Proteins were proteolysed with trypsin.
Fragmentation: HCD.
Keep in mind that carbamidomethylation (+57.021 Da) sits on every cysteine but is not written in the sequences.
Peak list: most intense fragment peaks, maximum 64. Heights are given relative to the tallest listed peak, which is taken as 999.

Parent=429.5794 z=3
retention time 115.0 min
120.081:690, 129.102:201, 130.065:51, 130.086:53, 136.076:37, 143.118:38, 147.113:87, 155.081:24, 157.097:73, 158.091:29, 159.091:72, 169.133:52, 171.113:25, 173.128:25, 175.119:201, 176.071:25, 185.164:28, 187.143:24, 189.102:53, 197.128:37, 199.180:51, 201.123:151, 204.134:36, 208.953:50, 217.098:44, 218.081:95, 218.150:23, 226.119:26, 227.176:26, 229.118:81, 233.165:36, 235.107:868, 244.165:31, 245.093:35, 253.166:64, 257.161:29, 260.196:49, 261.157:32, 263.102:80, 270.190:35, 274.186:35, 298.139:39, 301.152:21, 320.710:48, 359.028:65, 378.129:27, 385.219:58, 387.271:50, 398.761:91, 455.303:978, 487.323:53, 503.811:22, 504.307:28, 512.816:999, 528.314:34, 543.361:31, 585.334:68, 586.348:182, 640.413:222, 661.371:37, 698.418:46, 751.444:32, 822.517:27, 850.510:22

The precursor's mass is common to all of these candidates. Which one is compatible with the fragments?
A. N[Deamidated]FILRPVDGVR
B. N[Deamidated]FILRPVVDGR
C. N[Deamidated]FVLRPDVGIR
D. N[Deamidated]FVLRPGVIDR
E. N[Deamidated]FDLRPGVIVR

E. Compare the matched b and y ions: 5 for A, 4 for B, 4 for C, 4 for D and 12 for E.

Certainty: 0.99
Assignments: 120.081 immonium F | 129.102 int GV-28 | 155.081 int PG | 157.097 int GV | 158.091 y(1)-17 | 175.119 y(1) | 201.123 int DL-28 | 229.118 int DL | 235.107 a(2) | 245.093 b(2)-18 | 257.161 y(2)-17 | 263.102 b(2) | 270.190 int LR | 274.186 y(2) | 320.710 y(6)^2+ | 378.129 b(3) | 385.219 int DLR | 387.271 y(3) | 398.761 y(7)^2+ | 455.303 y(8)^2+ | 503.811 y(9)-18^2+ | 504.307 y(9)-17^2+ | 512.816 y(9)^2+ | 543.361 y(5) | 586.348 y(10)^2+ | 640.413 y(6)